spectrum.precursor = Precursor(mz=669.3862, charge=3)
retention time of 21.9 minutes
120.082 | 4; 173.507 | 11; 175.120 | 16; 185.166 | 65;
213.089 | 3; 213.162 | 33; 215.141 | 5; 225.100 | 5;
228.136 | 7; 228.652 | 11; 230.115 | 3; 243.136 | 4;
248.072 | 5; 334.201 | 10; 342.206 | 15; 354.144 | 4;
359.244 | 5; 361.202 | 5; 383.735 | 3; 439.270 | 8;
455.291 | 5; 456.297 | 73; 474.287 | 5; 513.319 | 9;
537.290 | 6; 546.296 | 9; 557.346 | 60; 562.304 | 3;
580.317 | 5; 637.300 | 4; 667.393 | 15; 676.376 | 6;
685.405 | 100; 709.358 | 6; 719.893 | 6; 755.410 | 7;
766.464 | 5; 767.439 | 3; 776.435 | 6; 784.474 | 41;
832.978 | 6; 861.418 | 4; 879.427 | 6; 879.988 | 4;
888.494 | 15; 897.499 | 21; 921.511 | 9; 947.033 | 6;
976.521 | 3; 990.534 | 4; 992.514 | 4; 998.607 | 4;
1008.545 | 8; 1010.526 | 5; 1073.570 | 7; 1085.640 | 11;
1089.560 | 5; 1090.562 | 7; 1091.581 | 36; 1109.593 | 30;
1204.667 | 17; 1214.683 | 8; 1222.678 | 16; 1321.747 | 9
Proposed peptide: LVELLSHESTLVQTPALR
Assignment confidence: 0.99
Other candidates: none close
Molecular formula: C89H152N24O28 | Monoisotopic mass: 2005.1208 Da | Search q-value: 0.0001 | Protein match: Importin subunit alpha (SRP1, Q02821) | Protein's organism: Saccharomyces cerevisiae
Peak labels: 175.12 is y(1), 185.17 is a(2), 213.16 is b(2), 215.14 is int. TL, 225.10 is int. SH, 228.14 is int. VQ, 228.65 is y(4)^2, 230.12 is int. QT, 243.14 is int. EL, 334.20 is y(6)-H2O^2, 342.21 is b(3), 354.14 is int. SHE, 359.24 is y(3), 383.74 is y(7)-H2O^2, 439.27 is y(4)-NH3, 455.29 is b(4), 456.30 is y(4), 546.30 is b(10)-H2O^2, 557.35 is y(5), 667.39 is y(6)-H2O, 676.38 is y(12)^2, 685.41 is y(6), 719.89 is y(13)^2, 766.46 is y(7)-H2O, 776.44 is y(14)^2, 784.47 is y(7), 832.98 is y(15)^2, 888.49 is y(16)-H2O^2, 897.50 is y(16)^2, 921.51 is b(8), 947.03 is y(17)^2, 990.53 is b(9)-H2O, 998.61 is y(9), 1008.55 is b(9), 1085.64 is y(10), 1091.58 is b(10)-H2O, 1109.59 is b(10), 1204.67 is b(11)-H2O, 1214.68 is y(11), 1222.68 is b(11), 1321.75 is b(12)

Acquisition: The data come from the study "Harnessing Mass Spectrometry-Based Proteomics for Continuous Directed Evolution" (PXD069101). The sample was sourced from Saccharomyces cerevisiae. The digest was prepared with trypsin. The fragments were produced by HCD.